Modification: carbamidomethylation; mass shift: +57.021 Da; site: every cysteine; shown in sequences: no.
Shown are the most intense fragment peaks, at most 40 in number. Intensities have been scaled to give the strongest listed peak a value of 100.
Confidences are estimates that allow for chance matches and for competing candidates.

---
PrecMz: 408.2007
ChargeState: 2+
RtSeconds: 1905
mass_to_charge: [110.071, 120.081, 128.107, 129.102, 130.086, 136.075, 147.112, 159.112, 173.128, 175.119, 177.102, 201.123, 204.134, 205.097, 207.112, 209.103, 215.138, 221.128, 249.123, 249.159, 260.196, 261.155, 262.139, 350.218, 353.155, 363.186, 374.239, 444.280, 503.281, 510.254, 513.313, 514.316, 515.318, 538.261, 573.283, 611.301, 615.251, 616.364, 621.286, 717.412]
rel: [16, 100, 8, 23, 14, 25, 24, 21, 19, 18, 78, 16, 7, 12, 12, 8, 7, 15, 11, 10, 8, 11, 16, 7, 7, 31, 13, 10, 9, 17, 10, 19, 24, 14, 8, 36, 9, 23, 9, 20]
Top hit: GFTFTDK
Match probability: 0.99
Mods: none; Calculated monoisotopic mass: 814.3861 Da; Matched intensity: 50%; Cleavages seen: 5 of 6; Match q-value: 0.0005; Precursor neutral mass: 814.387 Da; Order not shown by the fragments: G1-F2
Fragment matches: [(120.081, "imm. F"), (129.102, "y_1-H2O"), (130.086, "y_1-NH3"), (147.112, "y_1"), (177.102, "a_2"), (205.097, "b_2"), (221.128, "int(FT-CO)"), (249.123, "int(FT)"), (262.139, "y_2"), (363.186, "y_3"), (510.254, "y_4"), (611.301, "y_5")]

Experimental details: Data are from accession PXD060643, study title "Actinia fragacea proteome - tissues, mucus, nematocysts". The specimen is from Actinia fragacea. Experimental condition: material: nematocysts; extract: SDT buffer protein extract, trypsin digest. Enzyme used for proteolysis: trypsin. The measurements were made on Q Exactive HF.